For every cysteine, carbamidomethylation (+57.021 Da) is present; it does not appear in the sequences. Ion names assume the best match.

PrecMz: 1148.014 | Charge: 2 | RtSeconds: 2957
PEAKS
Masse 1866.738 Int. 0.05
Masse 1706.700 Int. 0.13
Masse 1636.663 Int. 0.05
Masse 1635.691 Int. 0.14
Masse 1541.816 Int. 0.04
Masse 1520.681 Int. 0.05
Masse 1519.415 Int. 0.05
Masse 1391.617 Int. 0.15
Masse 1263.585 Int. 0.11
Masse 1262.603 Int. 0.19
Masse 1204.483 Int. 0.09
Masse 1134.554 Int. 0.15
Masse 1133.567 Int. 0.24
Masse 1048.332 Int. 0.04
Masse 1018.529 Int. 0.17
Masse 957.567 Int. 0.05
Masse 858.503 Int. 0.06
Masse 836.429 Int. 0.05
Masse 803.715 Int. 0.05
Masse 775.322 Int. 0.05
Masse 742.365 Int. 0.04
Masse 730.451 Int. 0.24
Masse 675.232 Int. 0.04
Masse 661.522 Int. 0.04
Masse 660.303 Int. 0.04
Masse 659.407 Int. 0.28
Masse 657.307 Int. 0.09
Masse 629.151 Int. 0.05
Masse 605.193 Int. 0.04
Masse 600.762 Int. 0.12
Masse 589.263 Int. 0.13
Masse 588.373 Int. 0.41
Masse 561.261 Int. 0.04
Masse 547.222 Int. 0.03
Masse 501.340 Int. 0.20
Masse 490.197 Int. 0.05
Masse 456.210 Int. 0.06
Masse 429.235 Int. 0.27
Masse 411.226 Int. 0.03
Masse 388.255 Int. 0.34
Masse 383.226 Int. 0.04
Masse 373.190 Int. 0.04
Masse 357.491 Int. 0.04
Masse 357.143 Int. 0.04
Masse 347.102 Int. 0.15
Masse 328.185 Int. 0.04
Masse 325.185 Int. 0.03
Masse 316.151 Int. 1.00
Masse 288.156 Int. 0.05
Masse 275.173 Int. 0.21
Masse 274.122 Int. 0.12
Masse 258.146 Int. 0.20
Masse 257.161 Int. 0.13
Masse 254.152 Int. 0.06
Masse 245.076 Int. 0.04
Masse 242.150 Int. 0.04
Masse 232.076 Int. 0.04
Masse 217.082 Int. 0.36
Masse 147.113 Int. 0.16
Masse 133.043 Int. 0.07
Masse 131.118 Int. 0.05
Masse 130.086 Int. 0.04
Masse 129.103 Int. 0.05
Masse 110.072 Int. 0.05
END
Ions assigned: y1-H2O (129.103), y1-NH3 (130.086), imm(C(cam)) (133.043), y1 (147.113), b2 (217.082), int(CA) (232.076), int(LQ) (242.150), int(DE) (245.076), y2-H2O (257.161), y2-NH3 (258.146), int(LC) (274.122), y2 (275.173), a3 (288.156), b3 (316.151), int(DVL) (328.185), int(CAD) (347.102), int(VLC) (373.190), y3 (388.255), b4-H2O (411.226), b4 (429.235), y4 (501.340), y5 (588.373), b5 (589.263), y6 (659.407), b6 (660.303), y7 (730.451), b7 (775.322), y8 (858.503), y9 (1018.529), y10 (1133.567), y11 (1262.603), y13 (1520.681)
Top candidate: TDVLCADEEEDCQAASLLQK
Probability correct: 99%
Mods: only the fixed ones; Matched intensity: 73%; Source protein: BCL-6 corepressor (BCOR, Q6W2J9); Residues: 1330-1349; Protein's organism: Homo sapiens; Residues the ladder does not order: T1-D2

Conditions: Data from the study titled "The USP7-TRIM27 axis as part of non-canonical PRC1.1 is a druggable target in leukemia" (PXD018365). The sample under study is from Homo sapiens. Experimental condition: strain: K562; genotype: expressing GFP-RING1B; treatment: vehicle (DMSO); extract: GFP-Trap pull-down. The proteins had been digested by trypsin. Measured on Q Exactive (HCD).